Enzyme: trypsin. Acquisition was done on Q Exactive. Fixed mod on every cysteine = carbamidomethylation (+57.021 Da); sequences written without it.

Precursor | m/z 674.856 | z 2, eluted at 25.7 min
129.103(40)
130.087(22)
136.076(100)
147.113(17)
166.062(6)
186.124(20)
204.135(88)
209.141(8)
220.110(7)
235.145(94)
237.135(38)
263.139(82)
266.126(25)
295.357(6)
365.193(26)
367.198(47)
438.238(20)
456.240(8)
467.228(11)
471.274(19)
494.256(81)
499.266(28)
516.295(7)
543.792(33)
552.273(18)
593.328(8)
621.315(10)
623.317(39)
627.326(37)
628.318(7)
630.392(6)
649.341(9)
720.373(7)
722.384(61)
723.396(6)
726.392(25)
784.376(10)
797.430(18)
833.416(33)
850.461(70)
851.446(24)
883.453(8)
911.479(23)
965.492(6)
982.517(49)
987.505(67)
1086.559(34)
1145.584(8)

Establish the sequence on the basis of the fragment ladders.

A neutral mass of 1347.697 Da follows from the precursor at m/z 674.856 with charge 2+.

y ions read from the C-terminal end; the starting point is water plus a proton (19.018):
y1 147.113: +128.095 = K
y2 204.135: +57.022 = G
y3 367.198: +163.063 = Y
y4 438.238: +71.040 = A
y5 552.273: +114.035 = N
y6 623.317: +71.044 = A
y7 722.384: +99.067 = V
y9 987.505: +265.121 = a mass that would fit H + Q
y10 1086.559: +99.054 = V
The last y ion falls 262.15 short of MH+, which corresponds to a mass that would fit V + Y

The b-ion series, read from the N-terminus, with a start of 1.007 (one proton):
b2 263.139: +262.132 = a mass that would fit V + Y
b4 499.266: +236.127 = a mass that would fit H + V
b5 627.326: +128.060 = Q
b6 726.392: +99.066 = V
b7 797.430: +71.038 = A
b8 911.479: +114.049 = N
b9 982.517: +71.038 = A
b10 1145.584: +163.067 = Y
Taking water and the last b ion from MH+ leaves 185.11 = a mass that would fit G + K

Given the precursor mass, the b ion at 499.266 and the y ion at 987.505 break bonds that are 137.06 apart: H

What the steps support is [262.132]VHQVANAYGK; they leave the rest open.

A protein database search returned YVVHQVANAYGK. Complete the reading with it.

Gap 262.132 -> YV (262.132)
Total: 1347.694 Da calculated, 1347.697 Da from the precursor.

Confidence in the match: 99%
Annotated peaks: 129.103 (y1-H2O) | 130.087 (y1-NH3) | 136.076 (imm(Y)) | 147.113 (y1) | 186.124 (y2-H2O) | 204.135 (y2) | 209.141 (int VH-CO) | 235.145 (a2) | 237.135 (int VH) | 263.139 (b2) | 266.126 (int HQ) | 365.193 (int VHQ) | 367.198 (y3) | 438.238 (y4) | 456.240 (b8 2+) | 471.274 (a4) | 494.256 (y9 2+) | 499.266 (b4) | 543.792 (y10 2+) | 552.273 (y5) | 593.328 (y11 2+) | 623.317 (y6) | 627.326 (b5) | 722.384 (y7) | 726.392 (b6) | 797.430 (b7) | 833.416 (y8-NH3) | 911.479 (b8) | 965.492 (b9-NH3) | 982.517 (b9) | 987.505 (y9) | 1086.559 (y10) | 1145.584 (b10)